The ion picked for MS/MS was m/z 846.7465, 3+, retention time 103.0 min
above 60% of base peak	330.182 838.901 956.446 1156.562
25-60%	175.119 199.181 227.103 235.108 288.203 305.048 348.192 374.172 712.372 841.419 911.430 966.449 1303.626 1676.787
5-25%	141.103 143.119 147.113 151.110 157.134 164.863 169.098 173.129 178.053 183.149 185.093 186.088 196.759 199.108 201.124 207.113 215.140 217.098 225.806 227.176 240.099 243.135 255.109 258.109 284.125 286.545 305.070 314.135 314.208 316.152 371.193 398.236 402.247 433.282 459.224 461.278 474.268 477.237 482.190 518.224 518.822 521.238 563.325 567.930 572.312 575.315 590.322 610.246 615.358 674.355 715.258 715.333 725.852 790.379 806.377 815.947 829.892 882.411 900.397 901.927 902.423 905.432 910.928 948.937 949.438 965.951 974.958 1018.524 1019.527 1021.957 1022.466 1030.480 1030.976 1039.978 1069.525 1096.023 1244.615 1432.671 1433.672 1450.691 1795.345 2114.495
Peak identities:
y1: 175.12
y2: 288.20
y4: 474.27
y5: 575.32
y6: 712.37
y7: 841.42
y8: 956.45
y9: 1069.53
y10: 1156.56
y11: 1303.63
y12: 1450.69
y12^2: 725.85
y13^2: 790.38
y14: 1676.79
y14^2: 838.90
y15^2: 882.41
y16^2: 910.93
y17^2: 974.96
y19^2: 1096.02
b2: 235.11
b3: 348.19
b4: 461.28
b5: 590.32
y12-NH3: 1433.67
y14-H2O^2: 829.89
y16-H2O^2: 901.93
y16-NH3^2: 902.42
y17-H2O^2: 965.95
y17-NH3^2: 966.45
y18-H2O^2: 1030.48
b2-H2O: 217.10
b3-H2O: 330.18
b5-H2O: 572.31
a2: 207.11
a4: 433.28
int(SI-CO): 173.13
int(SP): 185.09
int(QG): 186.09
int(PE-CO): 199.11
int(IL-CO): 199.18
int(SI): 201.12
int(LE-CO): 215.14
int(PE): 227.10
int(IL): 227.18
int(EQ-H2O): 240.10
int(LE): 243.14
int(EQ): 258.11
int(SPE): 314.14
int(SIL): 314.21
int(SID): 316.15
int(LEQ): 371.19
int(PEF): 374.17
int(PEFF): 521.24
y16^2 13C: 911.43
y18-H2O^2 13C: 1030.98
Top hit: FSILEQGSPEFFSIDEHTGEIR 0.99
Chemical formula: C114H168N28O38; Theoretical neutral mass: 2537.2074 Da; Explained intensity: 74%; Bonds covered: 19 of 21; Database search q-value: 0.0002; From protein: Cadherin-15 (Cdh15, P33146); Species: Mus musculus; Order not shown by the fragments: F1-S2, G19-E20

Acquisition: The analysed material came from Mus musculus. The study tests how amyloid pathology in the 5xFAD Alzheimer's disease mouse model changes the cerebrospinal fluid proteome, using an improved CSF collection method. CSF from 7-month-old 5xFAD mice and wild-type littermates (n = 5 each) was analysed by label-free LC-MS/MS with both data-dependent and data-independent acquisition. The sample: material: cerebrospinal fluid. Cleavage enzyme: trypsin. These are HCD spectra acquired on Q Exactive HF.